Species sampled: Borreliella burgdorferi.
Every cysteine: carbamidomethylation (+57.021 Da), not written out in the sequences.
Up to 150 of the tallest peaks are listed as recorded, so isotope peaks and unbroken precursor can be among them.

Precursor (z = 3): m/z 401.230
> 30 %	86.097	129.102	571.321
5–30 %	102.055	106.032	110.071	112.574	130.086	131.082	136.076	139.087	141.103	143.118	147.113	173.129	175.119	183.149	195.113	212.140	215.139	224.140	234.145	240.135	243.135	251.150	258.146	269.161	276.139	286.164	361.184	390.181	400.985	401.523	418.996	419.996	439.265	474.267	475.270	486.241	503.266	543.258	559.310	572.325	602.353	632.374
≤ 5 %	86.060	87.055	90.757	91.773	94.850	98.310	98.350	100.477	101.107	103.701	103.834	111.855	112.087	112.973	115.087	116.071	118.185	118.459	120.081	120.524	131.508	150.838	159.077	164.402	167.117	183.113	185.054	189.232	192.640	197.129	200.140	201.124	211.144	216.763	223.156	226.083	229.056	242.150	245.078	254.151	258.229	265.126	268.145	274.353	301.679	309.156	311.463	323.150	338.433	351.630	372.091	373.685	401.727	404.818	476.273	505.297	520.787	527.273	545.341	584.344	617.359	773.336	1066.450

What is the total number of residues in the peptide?
10 residues in total.

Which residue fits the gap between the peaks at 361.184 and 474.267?
A gap of 113.083 fits leucine or isoleucine (L/I), residue mass 113.084.

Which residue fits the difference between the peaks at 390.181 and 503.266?
Gap of 113.085 observed, consistent with residue mass 113.084 for leucine or isoleucine (L/I).

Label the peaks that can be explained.
175.119: y1+ +R | 361.184: y3+ +AD | 474.267: y4+ +L | 571.321: y5+ +P | 286.164: y5++ | 276.139: b2+ +M(ox)K | 390.181: b3+ +N | 503.266: b4+ +I | 212.140: b2-CH4SO+ | 439.265: b4-CH4SO+ | 486.241: b4-NH3+ | 475.270: a4+ | 86.097: imm(L/I) | 87.055: imm(N) | 101.107: imm(K) | 112.087: imm(R-NH3) | 572.325: y5+ 13C

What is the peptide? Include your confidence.
M(ox)KNIKPLADR, 0.99

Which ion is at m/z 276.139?
The m/z 276.139 peak is b2+, meaning the first 2 residues (MK), charge 1+.